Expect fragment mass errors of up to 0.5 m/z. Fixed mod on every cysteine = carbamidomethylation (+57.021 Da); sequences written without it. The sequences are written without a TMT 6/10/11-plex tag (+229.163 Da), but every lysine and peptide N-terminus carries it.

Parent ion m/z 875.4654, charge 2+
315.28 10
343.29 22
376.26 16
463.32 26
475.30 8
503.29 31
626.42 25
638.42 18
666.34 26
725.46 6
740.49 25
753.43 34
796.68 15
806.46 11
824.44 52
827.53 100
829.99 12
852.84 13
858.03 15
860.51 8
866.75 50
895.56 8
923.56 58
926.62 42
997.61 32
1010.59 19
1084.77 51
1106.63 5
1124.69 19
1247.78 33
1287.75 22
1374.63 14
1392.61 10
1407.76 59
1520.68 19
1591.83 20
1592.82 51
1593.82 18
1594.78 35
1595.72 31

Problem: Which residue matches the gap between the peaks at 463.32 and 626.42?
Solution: The gap comes to 163.10. The residue that fits is tyrosine (Y), residue mass 163.06.

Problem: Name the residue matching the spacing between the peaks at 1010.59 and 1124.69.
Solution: The residue mass of asparagine (N) is 114.04, which matches the gap of 114.10.

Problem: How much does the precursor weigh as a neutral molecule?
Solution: Neutral mass = 2 × (m/z − 1.00728) = 1748.916 Da.

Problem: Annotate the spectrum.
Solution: 376.26 (y1 +K) | 463.32 (y2 +S) | 626.42 (y3 +Y) | 740.49 (y4 +N) | 827.53 (y5 +S) | 926.62 (y6 +V) | 997.61 (y7 +A) | 1084.77 (y8 +S) | 1247.78 (y9 +Y) | 1407.76 (y10 +C) | 343.29 (b1 +L) | 503.29 (b2 +C) | 666.34 (b3 +Y) | 753.43 (b4 +S) | 824.44 (b5 +A) | 923.56 (b6 +V) | 1010.59 (b7 +S) | 1124.69 (b8 +N) | 1287.75 (b9 +Y) | 1374.63 (b10 +S) | 806.46 (b5-H2O) | 1106.63 (b8-H2O) | 315.28 (a1) | 475.30 (a2) | 638.42 (a3) | 725.46 (a4) | 895.56 (a6) | 866.75 (p-H2O^2)

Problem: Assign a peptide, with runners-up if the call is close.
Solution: LCYSAVSNYSK - 99%

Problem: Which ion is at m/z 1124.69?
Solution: m/z 1124.69 corresponds to b8, i.e. the first 8 residues (LCYSAVSN), charge 1+.

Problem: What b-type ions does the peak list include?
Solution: b1, b2, b3, b4, b5, b6, b7, b8, b9 and b10.

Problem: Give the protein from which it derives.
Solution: Clathrin heavy chain (CHC1, P22137), residues 1222 to 1232.